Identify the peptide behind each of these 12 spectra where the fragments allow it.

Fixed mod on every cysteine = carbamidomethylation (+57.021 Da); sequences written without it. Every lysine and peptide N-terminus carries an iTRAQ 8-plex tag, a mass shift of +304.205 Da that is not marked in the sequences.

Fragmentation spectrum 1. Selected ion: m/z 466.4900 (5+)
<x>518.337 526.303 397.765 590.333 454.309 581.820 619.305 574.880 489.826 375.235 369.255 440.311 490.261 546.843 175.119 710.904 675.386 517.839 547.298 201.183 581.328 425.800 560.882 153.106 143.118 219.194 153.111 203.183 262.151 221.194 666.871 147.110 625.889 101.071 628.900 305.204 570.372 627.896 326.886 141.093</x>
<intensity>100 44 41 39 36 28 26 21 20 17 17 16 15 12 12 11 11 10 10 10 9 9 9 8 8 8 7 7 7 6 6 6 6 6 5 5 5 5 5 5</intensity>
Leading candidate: KGLAGIQKEDLSR with an M+1 precursor
How sure: 99%
Alternatives: -
Matched intensity: 75%
Assigned peaks:
ion	m/z
Q immonium	101.071
y1	175.119
y2	262.151
b1 2+	369.255
y3	375.235
b2 2+	397.765
b3 2+	454.309
b4 2+	489.826
y4	490.261
b5 2+	518.337
y6 2+	526.303
b8 3+	570.372
b6 2+	574.880
y7-H2O 2+	581.328
y7-NH3 2+	581.820
y7 2+	590.333
y5	619.305
y9-NH3 2+	666.871
y9 2+	675.386
y10 2+	710.904

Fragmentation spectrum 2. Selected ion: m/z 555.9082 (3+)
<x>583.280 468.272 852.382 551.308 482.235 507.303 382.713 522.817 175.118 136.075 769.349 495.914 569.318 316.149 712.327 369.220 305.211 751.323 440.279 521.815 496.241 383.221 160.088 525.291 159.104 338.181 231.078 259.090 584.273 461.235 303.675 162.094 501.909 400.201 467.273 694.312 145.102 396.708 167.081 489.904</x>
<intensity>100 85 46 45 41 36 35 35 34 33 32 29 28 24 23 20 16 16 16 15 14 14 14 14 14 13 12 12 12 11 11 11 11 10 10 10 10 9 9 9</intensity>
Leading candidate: YTM[Oxidation]T[Phospho]GETGSYR
How sure: 95%
Alternatives: -
Matched intensity: 57%
Assigned peaks:
ion	m/z
Y immonium	136.075
y1	175.118
intact tag	305.211
y2	338.181
a1	440.279
b1	468.272
y4	482.235
b2-H2O	551.308
b2	569.318
y5	583.280
y6-H2O	694.312
y6	712.327
y7-H2O	751.323
y7	769.349
y8-H3PO4	852.382

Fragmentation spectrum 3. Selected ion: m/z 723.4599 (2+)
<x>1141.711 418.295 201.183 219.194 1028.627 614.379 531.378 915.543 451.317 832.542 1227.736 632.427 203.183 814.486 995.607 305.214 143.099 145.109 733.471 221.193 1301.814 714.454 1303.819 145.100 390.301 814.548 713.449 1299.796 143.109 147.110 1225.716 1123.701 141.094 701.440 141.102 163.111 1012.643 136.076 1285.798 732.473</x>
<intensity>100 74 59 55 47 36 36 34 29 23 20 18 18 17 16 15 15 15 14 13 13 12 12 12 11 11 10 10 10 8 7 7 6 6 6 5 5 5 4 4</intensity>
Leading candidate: LLTTVYK
How sure: 99%
Alternatives: -
Matched intensity: 47%
Assigned peaks:
ion	m/z
Y immonium	136.076
intact tag	305.214
a1	390.301
b1	418.295
y1	451.317
b2	531.378
y2	614.379
b3	632.427
y3	713.449
parent-H2O 2+	714.454
b4	733.471
b5	832.542
y5	915.543
b6	995.607
y6	1028.627

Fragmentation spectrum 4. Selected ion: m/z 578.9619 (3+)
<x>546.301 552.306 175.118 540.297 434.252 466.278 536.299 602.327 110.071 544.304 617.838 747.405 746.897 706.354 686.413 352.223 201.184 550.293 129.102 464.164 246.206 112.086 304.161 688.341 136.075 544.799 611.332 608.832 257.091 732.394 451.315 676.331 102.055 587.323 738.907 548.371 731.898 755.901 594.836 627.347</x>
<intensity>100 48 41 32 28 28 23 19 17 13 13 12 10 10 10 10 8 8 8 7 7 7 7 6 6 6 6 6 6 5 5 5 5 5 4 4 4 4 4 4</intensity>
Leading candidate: ELRLDSS[Phospho]FVER
How sure: 65%
Alternatives: ELRLDS[Phospho]SFVER (30%)
The fragments leave the site open.
Assigned peaks, taking the likeliest candidate:
ion	m/z
E immonium	102.055
R-NH3 immonium	112.086
y1	175.118
y2	304.161
b3 2+	352.223
b1	434.252
b5 2+	466.278
b7-H3PO4 2+	544.304
b7-H3PO4 2+ iso1	544.799
parent-H3PO4 3+	546.301
y4	550.293
y10-H3PO4 2+	602.327
b8-H3PO4 2+	617.838
b3-NH3	686.413
y6-H3PO4	706.354
b10-H3PO4 2+	731.898
b10-H3PO4 2+ iso1	732.394

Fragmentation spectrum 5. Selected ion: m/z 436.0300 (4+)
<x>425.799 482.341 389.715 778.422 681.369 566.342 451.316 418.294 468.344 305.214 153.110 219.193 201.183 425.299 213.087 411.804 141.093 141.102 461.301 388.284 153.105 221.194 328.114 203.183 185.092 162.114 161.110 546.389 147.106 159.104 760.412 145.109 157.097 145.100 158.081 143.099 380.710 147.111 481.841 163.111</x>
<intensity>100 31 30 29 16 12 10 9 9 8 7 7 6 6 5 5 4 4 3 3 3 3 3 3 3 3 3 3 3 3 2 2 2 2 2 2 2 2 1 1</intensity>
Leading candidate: IKIPDDK
How sure: 99%
Alternatives: -
Matched intensity: 75%
Assigned peaks:
ion	m/z
internal-PD-CO	185.092
internal-PD	213.087
intact tag	305.214
internal-PDD	328.114
y4-H2O 2+	380.710
y4 2+	389.715
b1	418.294
b2 2+	425.799
y1	451.316
b3 2+	482.341
internal-KI	546.389
y2	566.342
y3	681.369
y4-H2O	760.412
y4	778.422

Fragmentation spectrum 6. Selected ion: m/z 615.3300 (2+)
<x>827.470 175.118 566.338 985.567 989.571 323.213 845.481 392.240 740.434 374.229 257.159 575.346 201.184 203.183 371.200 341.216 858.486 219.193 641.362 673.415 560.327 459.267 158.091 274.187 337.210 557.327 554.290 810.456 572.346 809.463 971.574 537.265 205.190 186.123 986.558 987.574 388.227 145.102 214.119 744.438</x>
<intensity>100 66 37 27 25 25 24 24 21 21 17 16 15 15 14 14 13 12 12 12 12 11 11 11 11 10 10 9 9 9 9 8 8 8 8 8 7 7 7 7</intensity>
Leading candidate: SVS[Phospho]LANVR
How sure: 98%
Alternatives: -
Matched intensity: 43%
Assigned peaks:
ion	m/z
y1-NH3	158.091
y1	175.118
internal-NV-CO	186.123
internal-NV	214.119
y2-NH3	257.159
y2	274.187
y3-NH3	371.200
y3	388.227
b1	392.240
y4	459.267
b3-H3PO4	560.327
parent-H3PO4 2+	566.338
y5	572.346
y6-H3PO4	641.362
b4-H3PO4	673.415
y7-H3PO4	740.434
b5-H3PO4	744.438
b6-H3PO4	858.486

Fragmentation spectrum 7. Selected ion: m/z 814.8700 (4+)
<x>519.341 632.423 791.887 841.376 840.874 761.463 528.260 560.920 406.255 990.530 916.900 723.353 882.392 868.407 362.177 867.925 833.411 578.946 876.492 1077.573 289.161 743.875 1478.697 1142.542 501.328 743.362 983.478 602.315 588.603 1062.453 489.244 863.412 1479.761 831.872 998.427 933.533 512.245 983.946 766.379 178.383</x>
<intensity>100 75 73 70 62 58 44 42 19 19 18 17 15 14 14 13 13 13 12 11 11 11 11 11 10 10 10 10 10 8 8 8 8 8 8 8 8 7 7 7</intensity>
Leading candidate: unknown

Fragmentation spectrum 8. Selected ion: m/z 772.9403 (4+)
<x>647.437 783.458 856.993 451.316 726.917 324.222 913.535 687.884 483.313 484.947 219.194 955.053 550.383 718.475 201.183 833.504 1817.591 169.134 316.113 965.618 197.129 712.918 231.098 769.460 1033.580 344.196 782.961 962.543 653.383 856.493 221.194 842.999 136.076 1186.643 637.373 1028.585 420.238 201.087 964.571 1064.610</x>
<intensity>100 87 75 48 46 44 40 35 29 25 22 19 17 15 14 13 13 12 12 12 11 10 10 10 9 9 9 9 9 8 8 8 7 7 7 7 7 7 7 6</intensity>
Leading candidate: DLKPENFLFLTEAEDAPVK
How sure: 99%
Alternatives: -
Matched intensity: 76%
Assigned peaks:
ion	m/z
internal-PV-CO	169.134
internal-PV	197.129
internal-EA	201.087
internal-TE	231.098
internal-AED	316.113
y3 2+	324.222
b1	420.238
y1	451.316
b3 2+	483.313
y2	550.383
y3	647.437
b6 2+	653.383
y4	718.475
b7 2+	726.917
b8 2+	783.458
y5	833.504
b9 2+	856.993
b10 2+	913.535
b11-H2O 2+	955.053
y6	962.543
b3	965.618
b12 2+	1028.585
y7	1033.580

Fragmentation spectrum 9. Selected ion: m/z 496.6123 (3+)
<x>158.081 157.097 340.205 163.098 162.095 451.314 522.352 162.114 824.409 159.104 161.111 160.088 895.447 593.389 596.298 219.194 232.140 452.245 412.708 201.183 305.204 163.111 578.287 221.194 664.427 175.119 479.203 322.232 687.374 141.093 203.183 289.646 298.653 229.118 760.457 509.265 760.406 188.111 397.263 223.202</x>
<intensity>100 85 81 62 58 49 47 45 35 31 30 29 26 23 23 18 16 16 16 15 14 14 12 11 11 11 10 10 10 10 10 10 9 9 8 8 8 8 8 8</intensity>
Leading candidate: M[Oxidation]GSIDAAAK
How sure: 99%
Alternatives: -
Matched intensity: 26%
Assigned peaks:
ion	m/z
y1	451.314
b1	452.245
b2	509.265
y2	522.352
b3-H2O	578.287
y3	593.389
b3	596.298
y4	664.427
b5-CH4SO	760.406
b5	824.409
b6	895.447

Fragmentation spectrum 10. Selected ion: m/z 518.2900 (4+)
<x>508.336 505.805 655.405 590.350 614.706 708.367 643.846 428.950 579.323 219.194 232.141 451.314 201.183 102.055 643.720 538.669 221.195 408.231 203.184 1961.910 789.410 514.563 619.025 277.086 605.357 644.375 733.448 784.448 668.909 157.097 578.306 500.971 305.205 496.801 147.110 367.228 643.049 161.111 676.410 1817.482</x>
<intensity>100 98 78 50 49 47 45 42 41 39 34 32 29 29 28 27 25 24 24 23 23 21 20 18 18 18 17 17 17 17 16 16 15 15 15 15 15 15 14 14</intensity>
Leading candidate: GSEKM[Oxidation]EEFGK
How sure: 99%
Alternatives: -
Matched intensity: 46%
Assigned peaks:
ion	m/z
E immonium	102.055
internal-M[Oxidation]E	277.086
intact tag	305.205
y1	451.314
b4-H2O 2+	496.801
b4 2+	505.805
y2	508.336
b3	578.306
b5 2+	579.323
b6 2+	643.846
y3	655.405
b7 2+	708.367
y4	784.448

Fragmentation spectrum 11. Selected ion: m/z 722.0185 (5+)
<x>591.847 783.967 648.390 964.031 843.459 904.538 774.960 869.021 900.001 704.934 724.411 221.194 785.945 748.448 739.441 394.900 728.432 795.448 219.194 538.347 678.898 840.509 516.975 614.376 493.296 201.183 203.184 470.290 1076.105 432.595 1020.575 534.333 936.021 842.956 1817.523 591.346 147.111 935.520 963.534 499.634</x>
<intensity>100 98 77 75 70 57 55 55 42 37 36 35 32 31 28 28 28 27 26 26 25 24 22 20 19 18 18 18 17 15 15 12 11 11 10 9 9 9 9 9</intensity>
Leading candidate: TSAAKDILSAIGALDDVEKAGESK
How sure: 99%
Alternatives: -
Matched intensity: 81%
Assigned peaks:
ion	m/z
b2	493.296
b5 2+	534.333
y2	538.347
b6 2+	591.847
y6 2+	614.376
b7 2+	648.390
y7 2+	678.898
b8 2+	704.934
y4	724.411
y8 2+	728.432
b9-H2O 2+	739.441
b9 2+	748.448
b10-H2O 2+	774.960
b10 2+	783.967
y9 2+	785.945
y5	795.448
b11 2+	840.509
y10 2+	843.459
b12 2+	869.021
y11 2+	900.001
b13 2+	904.538
y12 2+	935.520
y12 2+ iso1	936.021
y13 2+	964.031
y14 2+	1020.575
b16 2+	1076.105

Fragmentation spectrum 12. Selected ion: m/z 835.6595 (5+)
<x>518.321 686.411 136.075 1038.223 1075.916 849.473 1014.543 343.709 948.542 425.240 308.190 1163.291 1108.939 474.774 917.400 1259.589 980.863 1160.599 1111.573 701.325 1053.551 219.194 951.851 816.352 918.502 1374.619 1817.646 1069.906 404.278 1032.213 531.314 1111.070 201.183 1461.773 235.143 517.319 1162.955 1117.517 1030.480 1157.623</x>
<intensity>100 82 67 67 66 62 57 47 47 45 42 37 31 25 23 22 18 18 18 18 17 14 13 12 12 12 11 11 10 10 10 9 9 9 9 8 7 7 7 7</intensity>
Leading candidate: VNPAYVIATSTKVDISKVDAASITDEYFSR with an M+1 precursor
How sure: 99%
Alternatives: -
Matched intensity: 76%
Assigned peaks:
ion	m/z
Y immonium	136.075
b1	404.278
b2	518.321
b4	686.411
y5	701.325
y6	816.352
b5	849.473
y7	917.400
b6	948.542
y20 3+	951.851
y21 3+	980.863
y22 3+	1014.543
y8	1030.480
y23 3+	1038.223
y16 2+	1053.551
y24 3+	1075.916
y25 3+	1108.939
y17 2+	1111.070
y17 2+ iso1	1111.573
y9	1117.517
y18 2+	1160.599
y26 3+	1163.291
y11	1259.589
y12	1374.619
y21-H2O 2+	1461.773

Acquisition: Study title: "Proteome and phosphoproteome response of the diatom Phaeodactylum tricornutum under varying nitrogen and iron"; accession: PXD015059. Organism: Phaeodactylum tricornutum. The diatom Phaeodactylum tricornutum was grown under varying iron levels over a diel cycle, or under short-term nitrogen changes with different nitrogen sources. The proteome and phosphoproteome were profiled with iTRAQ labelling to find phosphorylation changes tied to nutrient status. Instrument of acquisition: LTQ Orbitrap Velos.